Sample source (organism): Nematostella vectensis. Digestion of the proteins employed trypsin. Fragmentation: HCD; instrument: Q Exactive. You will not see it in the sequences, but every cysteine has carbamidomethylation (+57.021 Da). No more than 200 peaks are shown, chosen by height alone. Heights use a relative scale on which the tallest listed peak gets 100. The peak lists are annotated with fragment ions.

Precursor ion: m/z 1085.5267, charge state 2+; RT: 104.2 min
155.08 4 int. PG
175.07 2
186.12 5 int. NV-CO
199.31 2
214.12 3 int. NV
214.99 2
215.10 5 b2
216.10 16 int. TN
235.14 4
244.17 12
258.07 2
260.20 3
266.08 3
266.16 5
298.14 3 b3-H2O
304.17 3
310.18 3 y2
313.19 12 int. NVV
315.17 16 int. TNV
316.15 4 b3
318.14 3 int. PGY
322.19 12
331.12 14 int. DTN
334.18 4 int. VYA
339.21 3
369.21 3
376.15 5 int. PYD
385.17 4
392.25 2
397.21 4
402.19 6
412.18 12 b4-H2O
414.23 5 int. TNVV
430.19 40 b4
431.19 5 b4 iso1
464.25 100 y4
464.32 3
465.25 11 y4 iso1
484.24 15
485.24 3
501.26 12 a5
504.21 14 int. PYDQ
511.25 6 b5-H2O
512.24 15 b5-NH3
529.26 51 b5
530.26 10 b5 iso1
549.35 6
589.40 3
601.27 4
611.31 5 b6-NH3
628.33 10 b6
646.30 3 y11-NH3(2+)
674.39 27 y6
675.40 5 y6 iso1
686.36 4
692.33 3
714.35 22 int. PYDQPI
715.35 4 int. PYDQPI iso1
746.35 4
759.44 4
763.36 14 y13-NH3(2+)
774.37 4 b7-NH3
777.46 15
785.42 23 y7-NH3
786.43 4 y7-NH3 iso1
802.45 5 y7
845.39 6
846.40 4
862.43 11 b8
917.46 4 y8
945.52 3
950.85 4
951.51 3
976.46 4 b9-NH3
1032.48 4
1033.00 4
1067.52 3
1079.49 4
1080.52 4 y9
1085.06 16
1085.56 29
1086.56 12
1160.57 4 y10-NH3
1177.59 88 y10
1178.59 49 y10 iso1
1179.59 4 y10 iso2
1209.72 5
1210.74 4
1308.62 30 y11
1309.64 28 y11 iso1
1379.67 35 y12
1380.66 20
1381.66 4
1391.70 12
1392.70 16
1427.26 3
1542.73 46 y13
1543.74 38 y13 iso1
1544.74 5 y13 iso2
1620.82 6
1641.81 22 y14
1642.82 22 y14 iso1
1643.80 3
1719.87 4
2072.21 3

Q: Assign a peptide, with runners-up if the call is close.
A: VDTNVVYAMPYDQPIPGYK
Probability correct: 0.99

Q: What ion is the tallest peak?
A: m/z 464.25: y4, the last 4 residues (PGYK), charge 1+.

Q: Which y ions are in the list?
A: y2, y4, y6, y7, y8, y9, y10, y11, y12, y13 and y14.